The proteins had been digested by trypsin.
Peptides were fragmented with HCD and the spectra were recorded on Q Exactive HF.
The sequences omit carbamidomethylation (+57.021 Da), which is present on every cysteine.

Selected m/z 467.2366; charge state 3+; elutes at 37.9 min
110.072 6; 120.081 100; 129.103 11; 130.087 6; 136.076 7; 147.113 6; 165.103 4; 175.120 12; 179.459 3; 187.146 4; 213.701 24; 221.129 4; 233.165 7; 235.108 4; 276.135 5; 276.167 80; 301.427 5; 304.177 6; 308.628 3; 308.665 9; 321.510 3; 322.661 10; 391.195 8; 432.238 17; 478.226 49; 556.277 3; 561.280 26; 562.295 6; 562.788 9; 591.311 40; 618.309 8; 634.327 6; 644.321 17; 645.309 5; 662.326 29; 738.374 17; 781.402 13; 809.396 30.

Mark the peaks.
mz,ion
120.081,imm. F
175.120,y_1
276.135,int(FQ)
276.167,y_2
304.177,b_2
322.661,b_5-H2O 2+
391.195,y_3
432.238,b_3
478.226,y_4
561.280,b_4
591.311,y_5
644.321,b_5-H2O
662.326,b_5
738.374,y_6
781.402,a_6
809.396,b_6

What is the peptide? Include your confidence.
RFQETFLSDTR
Confidence: 0.99
Alternatives: none found

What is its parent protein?
Serpin B6 (serpinb1l3, Q7T309), residues 100 to 110.